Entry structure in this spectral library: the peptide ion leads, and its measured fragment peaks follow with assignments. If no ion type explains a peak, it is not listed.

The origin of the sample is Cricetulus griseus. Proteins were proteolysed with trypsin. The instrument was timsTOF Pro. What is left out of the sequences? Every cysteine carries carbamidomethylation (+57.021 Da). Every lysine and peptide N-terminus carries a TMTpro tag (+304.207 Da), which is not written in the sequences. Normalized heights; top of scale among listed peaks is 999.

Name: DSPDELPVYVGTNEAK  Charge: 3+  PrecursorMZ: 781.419
136.075   639 "immonium Y"
420.246   82 "b1+"
451.320   268 "y1+"
453.255   76 "y6-H2O++"
507.274   92 "b2+"
522.363   128 "y2+"
651.398   169 "y3+"
719.354   183 "b4+"
765.438   128 "y4+"
820.399   181 "a5+"
848.397   811 "b5+"
866.496   156 "y5+"
923.513   401 "y6+"
933.485   124 "a6+"
961.482   999 "b6+"
1004.574   41 "y7-H2O+"
1157.604   135 "b8+"
How sure: 99%